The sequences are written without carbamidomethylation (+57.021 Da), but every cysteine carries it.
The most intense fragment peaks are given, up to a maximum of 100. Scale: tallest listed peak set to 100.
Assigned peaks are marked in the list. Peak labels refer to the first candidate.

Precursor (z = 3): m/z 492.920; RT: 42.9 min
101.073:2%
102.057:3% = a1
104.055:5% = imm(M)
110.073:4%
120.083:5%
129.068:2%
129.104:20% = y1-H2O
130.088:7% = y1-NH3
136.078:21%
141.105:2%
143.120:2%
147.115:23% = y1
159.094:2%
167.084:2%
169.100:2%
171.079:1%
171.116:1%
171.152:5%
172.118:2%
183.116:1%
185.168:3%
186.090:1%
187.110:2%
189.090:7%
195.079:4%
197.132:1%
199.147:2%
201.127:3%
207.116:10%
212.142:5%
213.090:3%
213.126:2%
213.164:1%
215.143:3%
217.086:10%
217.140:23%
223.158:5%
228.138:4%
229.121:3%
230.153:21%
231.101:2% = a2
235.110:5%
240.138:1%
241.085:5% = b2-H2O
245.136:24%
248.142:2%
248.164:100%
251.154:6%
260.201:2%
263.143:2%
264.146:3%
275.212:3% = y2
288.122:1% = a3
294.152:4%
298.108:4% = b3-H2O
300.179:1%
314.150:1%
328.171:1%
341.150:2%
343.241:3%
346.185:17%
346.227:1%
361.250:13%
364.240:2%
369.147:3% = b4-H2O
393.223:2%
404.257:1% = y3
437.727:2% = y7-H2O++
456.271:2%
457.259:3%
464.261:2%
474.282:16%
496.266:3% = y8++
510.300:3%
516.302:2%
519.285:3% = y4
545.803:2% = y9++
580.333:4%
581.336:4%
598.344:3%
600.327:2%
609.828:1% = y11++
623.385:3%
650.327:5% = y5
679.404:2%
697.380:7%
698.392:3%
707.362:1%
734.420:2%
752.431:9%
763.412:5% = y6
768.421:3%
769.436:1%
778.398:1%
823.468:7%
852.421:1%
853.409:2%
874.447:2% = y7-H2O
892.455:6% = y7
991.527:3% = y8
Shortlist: {"EEGAVVELMDEKK": 0.99}
Calculated monoisotopic mass: 1475.7178 Da; Explained intensity: 20%; Bond coverage: 10 of 12; Protein's organism: Brochothrix thermosphacta; Residues the ladder does not order: G3-A4
Another precursor seems to contribute: HIIFSVANQAVM(+15.99)K, 3+, precursor 491.94. Ions: 251.15: b2, 294.15: y2, 364.24: b3, 393.22: y3, 464.26: y4, 598.34: b5

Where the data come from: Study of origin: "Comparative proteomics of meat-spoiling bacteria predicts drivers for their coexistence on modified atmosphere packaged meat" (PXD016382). Sample details: material: bacterial cells; medium: meat simulation medium; time: exponential growth phase. Proteins were proteolysed with trypsin. The spectra come from Q Exactive HF-X, and fragmentation was by HCD.